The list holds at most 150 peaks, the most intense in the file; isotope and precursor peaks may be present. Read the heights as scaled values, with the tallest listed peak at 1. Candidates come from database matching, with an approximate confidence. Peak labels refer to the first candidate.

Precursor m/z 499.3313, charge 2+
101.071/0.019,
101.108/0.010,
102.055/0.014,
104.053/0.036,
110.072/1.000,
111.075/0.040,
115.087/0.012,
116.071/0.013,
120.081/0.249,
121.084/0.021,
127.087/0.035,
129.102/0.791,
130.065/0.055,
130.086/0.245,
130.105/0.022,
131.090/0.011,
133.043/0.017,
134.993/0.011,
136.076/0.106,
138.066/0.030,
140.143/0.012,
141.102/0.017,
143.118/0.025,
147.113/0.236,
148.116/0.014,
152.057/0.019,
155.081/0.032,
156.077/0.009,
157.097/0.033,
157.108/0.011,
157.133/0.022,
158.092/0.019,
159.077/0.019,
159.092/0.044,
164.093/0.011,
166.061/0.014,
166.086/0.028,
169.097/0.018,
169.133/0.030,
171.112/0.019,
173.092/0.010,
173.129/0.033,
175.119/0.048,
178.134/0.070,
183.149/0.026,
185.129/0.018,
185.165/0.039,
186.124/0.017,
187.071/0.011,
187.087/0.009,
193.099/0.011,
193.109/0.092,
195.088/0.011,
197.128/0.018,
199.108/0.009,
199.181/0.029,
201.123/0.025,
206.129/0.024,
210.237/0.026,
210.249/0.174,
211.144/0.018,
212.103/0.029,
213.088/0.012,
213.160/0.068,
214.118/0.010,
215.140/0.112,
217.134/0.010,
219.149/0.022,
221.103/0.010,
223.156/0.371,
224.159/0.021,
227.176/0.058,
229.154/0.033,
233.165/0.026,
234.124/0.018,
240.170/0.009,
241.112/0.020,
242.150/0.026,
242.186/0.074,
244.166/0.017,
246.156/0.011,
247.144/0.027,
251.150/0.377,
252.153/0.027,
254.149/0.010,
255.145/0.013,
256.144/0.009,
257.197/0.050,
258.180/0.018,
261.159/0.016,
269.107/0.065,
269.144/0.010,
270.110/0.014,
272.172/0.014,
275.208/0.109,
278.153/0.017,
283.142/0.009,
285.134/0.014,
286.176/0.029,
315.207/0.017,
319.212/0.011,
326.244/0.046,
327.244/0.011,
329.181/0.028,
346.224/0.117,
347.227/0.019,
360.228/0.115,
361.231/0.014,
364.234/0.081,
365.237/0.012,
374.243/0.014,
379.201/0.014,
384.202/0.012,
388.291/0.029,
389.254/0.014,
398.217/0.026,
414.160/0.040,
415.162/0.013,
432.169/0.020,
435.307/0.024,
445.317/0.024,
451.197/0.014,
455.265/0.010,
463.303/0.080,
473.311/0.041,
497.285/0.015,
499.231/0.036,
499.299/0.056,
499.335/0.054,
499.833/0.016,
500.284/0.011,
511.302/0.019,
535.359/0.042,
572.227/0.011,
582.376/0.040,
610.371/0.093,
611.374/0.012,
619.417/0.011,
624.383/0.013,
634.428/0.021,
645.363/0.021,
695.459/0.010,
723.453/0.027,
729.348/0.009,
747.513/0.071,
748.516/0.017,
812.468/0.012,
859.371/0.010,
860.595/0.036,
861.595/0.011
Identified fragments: [(147.113, "y1"), (275.208, "y2"), (388.291, "y3"), (535.359, "y4"), (634.428, "y5"), (747.513, "y6"), (860.595, "y7"), (251.150, "b2"), (364.234, "b3"), (463.303, "b4"), (610.371, "b5"), (723.453, "b6"), (129.102, "y1-H2O"), (130.086, "y1-NH3"), (257.197, "y2-H2O"), (258.180, "y2-NH3"), (346.224, "b3-H2O"), (223.156, "a2"), (435.307, "a4"), (582.376, "a5"), (695.459, "a6"), (499.335, "precursor^2"), (185.165, "LV-CO internal"), (199.181, "LL-CO internal"), (213.160, "LV internal"), (219.149, "VF-CO internal"), (227.176, "LL internal"), (233.165, "FL-CO internal"), (242.186, "LK internal"), (247.144, "VF internal"), (261.159, "FL internal"), (326.244, "LLV internal"), (360.228, "LVF internal"), (389.254, "FLK internal"), (473.311, "LLVF internal"), (101.108, "imm(K)"), (110.072, "imm(H)"), (120.081, "imm(F)"), (111.075, "imm(H) isotope"), (121.084, "imm(F) isotope"), (130.105, "y1-H2O isotope"), (131.090, "y1-NH3 isotope"), (148.116, "y1 isotope"), (224.159, "a2 isotope"), (252.153, "b2 isotope"), (327.244, "LLV internal isotope"), (347.227, "b3-H2O isotope"), (361.231, "LVF internal isotope"), (365.237, "b3 isotope"), (499.833, "precursor^2 isotope"), (611.374, "b5 isotope"), (748.516, "y6 isotope"), (861.595, "y7 isotope")]
Candidates, best first: {"HLLVFLKK": 0.99}
Elemental formula: C50H84N12O9 | Monoisotopic mass: 996.6484 Da | Intensity explained: 68% | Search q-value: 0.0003 | Observed mass: 996.648 Da | Order taken from the database: none

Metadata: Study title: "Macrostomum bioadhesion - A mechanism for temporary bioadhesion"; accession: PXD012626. Species sampled: Macrostomum lignano. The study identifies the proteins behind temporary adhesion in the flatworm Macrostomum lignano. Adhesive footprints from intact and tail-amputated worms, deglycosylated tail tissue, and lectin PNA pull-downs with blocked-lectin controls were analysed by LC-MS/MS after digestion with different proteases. Footprint, tail tissue or PNA pull-down proteins reduced (DTT), alkylated (iodoacetamide), digested with trypsin, chymotrypsin, V8, LysC or LysN, ZipTip C18 cleanup; nano-HPLC C18 column coupled to Q Exactive. Sample conditions: strain: DV1. Digestion enzyme: trypsin. MS instrument: Q Exactive | fragmentation: HCD.